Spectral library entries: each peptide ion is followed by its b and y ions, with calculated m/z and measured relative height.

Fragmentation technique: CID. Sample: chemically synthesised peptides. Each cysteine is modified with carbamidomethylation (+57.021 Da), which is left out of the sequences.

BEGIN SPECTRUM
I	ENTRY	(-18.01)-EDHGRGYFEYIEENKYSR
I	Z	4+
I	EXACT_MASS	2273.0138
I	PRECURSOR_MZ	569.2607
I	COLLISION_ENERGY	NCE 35
{175.119, 6} "y1"
{185.108, 3} "y4^3+"
{211.077, 7} "b4^2+"
{212.095, 4} "b6^3+"
{213.111, 6} "y3^2+"
{223.122, 2} "y5^3+"
{227.066, 5} "b2"
{262.151, 12} "y2"
{277.158, 13} "y4^2+"
{289.128, 6} "b5^2+"
{309.151, 2} "y7^3+"
{317.638, 6} "b6^2+"
{334.180, 30} "y5^2+"
{346.845, 2} "y8^3+"
{358.486, 6} "b9^3+"
{364.125, 17} "b3"
{398.701, 11} "y6^2+"
{399.170, 27} "b7^2+"
{401.200, 3} "y9^3+"
{412.840, 4} "b10^3+"
{421.147, 9} "b4"
{425.214, 64} "y3"
{444.214, 3} "y10^3+"
{450.535, 5} "b11^3+"
{463.222, 14} "y7^2+"
{472.704, 14} "b8^2+"
{493.549, 8} "b12^3+"
{519.764, 28} "y8^2+"
{536.564, 12} "b13^3+"
{537.225, 90} "b9^2+"
{547.591, 24} "y12^3+"
{553.309, 36} "y4"
{577.248, 2} "b5"
{601.296, 37} "y9^2+"
{617.276, 8} "b15^3+"
{618.757, 100} "b10^2+"
{634.269, 7} "b6"
{637.639, 30} "y15^3+"
{665.817, 36} "y10^2+"
{667.352, 36} "y5"
{671.631, 2} "b16^3+"
{675.299, 46} "b11^2+"
{683.326, 14} "y16^3+"
{700.641, 3} "b17^3+"
{721.668, 8} "y17^3+"
{739.352, 63} "y11^2+"
{796.395, 19} "y6"
{797.333, 23} "b7"
{804.342, 26} "b13^2+"
{820.883, 4} "y12^2+"
{849.394, 6} "y13^2+"
{861.363, 13} "b14^2+"
{925.437, 13} "y7"
{927.444, 2} "y14^2+"
{944.401, 6} "b8"
{955.955, 1} "y15^2+"
{1024.485, 2} "y16^2+"
{1073.443, 8} "b9"
{1236.507, 8} "b10"
{1349.591, 2} "b11"
END SPECTRUM

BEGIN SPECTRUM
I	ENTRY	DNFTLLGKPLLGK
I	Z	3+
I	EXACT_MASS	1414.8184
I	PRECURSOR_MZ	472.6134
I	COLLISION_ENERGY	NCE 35
{204.134, 1} "y2"
{230.077, 19} "b2"
{264.181, 9} "y5^2+"
{317.218, 2} "y3"
{328.229, 2} "y6^2+"
{356.739, 23} "y7^2+"
{377.146, 4} "b3"
{413.281, 20} "y8^2+"
{430.302, 2} "y4"
{445.243, 8} "b8^2+"
{520.347, 35} "y10^2+"
{527.355, 22} "y5"
{591.277, 1} "b5"
{593.882, 100} "y11^2+"
{650.903, 4} "y12^2+"
{655.450, 2} "y6"
{704.361, 1} "b6"
{712.472, 9} "y7"
END SPECTRUM

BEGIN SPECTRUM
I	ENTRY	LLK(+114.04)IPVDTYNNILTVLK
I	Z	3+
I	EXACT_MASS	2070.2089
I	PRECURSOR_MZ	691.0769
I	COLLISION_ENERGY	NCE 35
{227.175, 7} "b2"
{260.197, 8} "y2"
{359.265, 6} "y3"
{389.763, 3} "b6^2+"
{447.276, 2} "b7^2+"
{457.787, 3} "y8^2+"
{460.313, 39} "y4"
{469.313, 29} "b3"
{497.800, 6} "b8^2+"
{539.319, 10} "y9^2+"
{573.397, 44} "y5"
{579.332, 7} "b9^2+"
{582.397, 62} "b4"
{589.843, 15} "y10^2+"
{636.353, 7} "b10^2+"
{647.356, 9} "y11^2+"
{679.450, 11} "b5"
{696.890, 2} "y12^2+"
{745.417, 100} "y13^2+"
{749.917, 21} "b12^2+"
{778.519, 13} "b6"
{800.524, 19} "y7"
{801.959, 25} "y14^2+"
{806.459, 24} "b13^2+"
{856.983, 8} "b14^2+"
{893.545, 10} "b7"
{906.517, 10} "b15^2+"
{914.567, 81} "y8"
{923.028, 90} "y15^2+"
{963.059, 20} "b16^2+"
{979.570, 4} "y16^2+"
{994.593, 8} "b8"
{1077.630, 9} "y9"
{1157.656, 3} "b9"
{1178.678, 3} "y10"
{1293.705, 4} "y11"
{1489.826, 1} "y13"
END SPECTRUM

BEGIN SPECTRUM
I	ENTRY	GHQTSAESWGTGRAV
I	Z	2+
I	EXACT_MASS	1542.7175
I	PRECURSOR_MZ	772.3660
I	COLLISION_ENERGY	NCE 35
{323.146, 17} "b3"
{345.224, 3} "y3"
{356.156, 3} "b7^2+"
{402.246, 14} "y4"
{424.194, 14} "b4"
{481.738, 3} "y9^2+"
{503.294, 10} "y5"
{511.226, 10} "b5"
{521.223, 3} "b10^2+"
{560.315, 55} "y6"
{560.773, 10} "y11^2+"
{582.263, 24} "b6"
{675.326, 10} "y13^2+"
{678.308, 72} "b13^2+"
{711.306, 31} "b7"
{713.827, 100} "b14^2+"
{743.855, 21} "y14^2+"
{746.394, 48} "y7"
{798.338, 21} "b8"
{833.426, 69} "y8"
{962.469, 31} "y9"
{984.417, 28} "b9"
{1033.506, 24} "y10"
{1041.438, 14} "b10"
{1120.538, 41} "y11"
{1142.486, 14} "b11"
{1221.586, 55} "y12"
{1349.644, 52} "y13"
END SPECTRUM

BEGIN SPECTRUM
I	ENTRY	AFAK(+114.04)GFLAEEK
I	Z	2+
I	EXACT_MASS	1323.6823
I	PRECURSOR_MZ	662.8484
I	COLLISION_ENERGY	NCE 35
{219.113, 7} "b2"
{276.155, 11} "y2"
{290.150, 6} "b3"
{405.198, 13} "y3"
{476.235, 33} "y4"
{518.277, 25} "y8^2+"
{525.274, 5} "b9^2+"
{532.288, 100} "b4"
{553.796, 100} "y9^2+"
{589.319, 30} "y5"
{589.796, 7} "b10^2+"
{627.330, 9} "y10^2+"
{736.388, 23} "y6"
{793.409, 97} "y7"
{849.462, 25} "b7"
{920.499, 19} "b8"
{1035.547, 15} "y8"
{1049.542, 18} "b9"
{1106.584, 14} "y9"
{1178.584, 11} "b10"
END SPECTRUM